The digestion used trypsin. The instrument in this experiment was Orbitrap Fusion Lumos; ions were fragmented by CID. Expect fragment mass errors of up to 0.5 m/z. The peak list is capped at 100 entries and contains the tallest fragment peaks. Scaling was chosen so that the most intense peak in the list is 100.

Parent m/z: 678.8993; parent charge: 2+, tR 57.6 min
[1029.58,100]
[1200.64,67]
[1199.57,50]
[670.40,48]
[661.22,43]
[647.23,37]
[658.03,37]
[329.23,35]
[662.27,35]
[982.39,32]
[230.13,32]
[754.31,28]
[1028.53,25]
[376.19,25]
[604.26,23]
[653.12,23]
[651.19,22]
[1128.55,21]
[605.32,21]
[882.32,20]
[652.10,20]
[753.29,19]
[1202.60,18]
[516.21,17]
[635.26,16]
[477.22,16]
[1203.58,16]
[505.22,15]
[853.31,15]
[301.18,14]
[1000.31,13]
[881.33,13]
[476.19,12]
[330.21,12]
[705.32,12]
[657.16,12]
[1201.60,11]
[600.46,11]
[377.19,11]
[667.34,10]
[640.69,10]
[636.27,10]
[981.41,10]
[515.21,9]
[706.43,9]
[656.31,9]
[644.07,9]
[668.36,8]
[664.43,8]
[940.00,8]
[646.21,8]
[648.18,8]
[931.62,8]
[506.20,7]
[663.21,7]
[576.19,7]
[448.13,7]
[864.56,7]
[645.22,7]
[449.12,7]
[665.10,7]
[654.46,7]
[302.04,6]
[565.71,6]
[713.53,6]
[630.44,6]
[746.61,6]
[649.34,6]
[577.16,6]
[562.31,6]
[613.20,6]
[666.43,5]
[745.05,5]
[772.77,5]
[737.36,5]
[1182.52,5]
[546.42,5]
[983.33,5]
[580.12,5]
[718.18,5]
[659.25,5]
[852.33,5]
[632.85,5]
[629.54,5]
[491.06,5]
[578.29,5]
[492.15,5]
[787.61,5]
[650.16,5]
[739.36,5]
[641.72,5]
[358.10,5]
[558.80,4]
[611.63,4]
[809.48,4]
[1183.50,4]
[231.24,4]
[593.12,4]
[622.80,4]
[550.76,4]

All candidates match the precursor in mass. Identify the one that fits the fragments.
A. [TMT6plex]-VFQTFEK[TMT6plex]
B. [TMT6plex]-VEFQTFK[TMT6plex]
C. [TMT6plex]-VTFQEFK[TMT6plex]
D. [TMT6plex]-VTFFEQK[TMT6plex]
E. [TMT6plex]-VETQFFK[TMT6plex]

A: [TMT6plex]-VFQTFEK[TMT6plex]. b and y ions with a match: 14 for A, 7 for B, 8 for C, 7 for D and 6 for E.

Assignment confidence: 0.95
Assignments: 376.19 is y(1), 505.22 is y(2), 753.29 is y(4), 881.33 is y(5), 1028.53 is y(6), 329.23 is b(1), 476.19 is b(2), 604.26 is b(3), 705.32 is b(4), 852.33 is b(5), 981.41 is b(6), 358.10 is y(1)-H2O, 635.26 is y(3)-NH3, 301.18 is a(1), 448.13 is a(2), 576.19 is a(3)